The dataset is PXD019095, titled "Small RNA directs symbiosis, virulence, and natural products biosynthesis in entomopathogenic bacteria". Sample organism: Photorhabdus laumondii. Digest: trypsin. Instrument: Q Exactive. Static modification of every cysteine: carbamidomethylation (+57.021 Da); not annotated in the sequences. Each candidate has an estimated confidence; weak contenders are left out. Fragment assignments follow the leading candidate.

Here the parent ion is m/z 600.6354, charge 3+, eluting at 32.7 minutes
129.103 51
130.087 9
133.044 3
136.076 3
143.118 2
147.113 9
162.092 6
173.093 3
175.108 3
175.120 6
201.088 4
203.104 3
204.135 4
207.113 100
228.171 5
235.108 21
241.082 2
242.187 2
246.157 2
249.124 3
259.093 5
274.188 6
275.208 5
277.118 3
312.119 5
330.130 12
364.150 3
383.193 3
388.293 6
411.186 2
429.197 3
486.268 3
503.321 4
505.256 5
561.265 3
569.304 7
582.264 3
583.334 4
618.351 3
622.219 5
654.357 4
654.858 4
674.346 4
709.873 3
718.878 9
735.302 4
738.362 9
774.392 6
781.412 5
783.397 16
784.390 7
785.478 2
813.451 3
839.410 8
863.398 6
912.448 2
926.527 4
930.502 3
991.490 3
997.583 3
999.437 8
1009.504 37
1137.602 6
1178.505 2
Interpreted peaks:
147.113	y1
275.208	y2
388.293	y3
503.321	y4
618.351	y5
781.412	y6
912.448	y7
1009.504	y8
505.256	y8^2+
1137.602	y9
569.304	y9^2+
654.357	y11^2+
718.878	y12^2+
783.397	y13^2+
235.108	b2
364.150	b3
129.103	y1-H2O
130.087	y1-NH3
991.490	y8-H2O
709.873	y12-H2O^2+
207.113	a2
173.093	internal EA-CO
201.088	internal EA
228.171	internal VK
241.082	internal EE-H2O
242.187	internal IK
249.124	internal FE-CO
259.093	internal EE
277.118	internal FE
312.119	internal EEA-H2O
330.130	internal EEA
429.197	internal EEAV
622.219	internal PMYDD
735.302	internal PMYDDI
136.076	imm Y
654.858	y11^2+ 13C
Possible identities:
1. SFEEAVKPMYDDIKK: 99%
Modifications: none | Chemical formula: C81H126N18O26S | Theoretical neutral mass: 1798.8811 Da | Bond coverage: 12 of 14 | Protein: DctP family TRAP transporter solute-binding subunit (GPY51_14240, A0A6L9JQ98) | Taxon: Photorhabdus laumondii | Neutral mass: 1798.884 Da | Order not fixed by the main ion series: S1-F2, A5-V6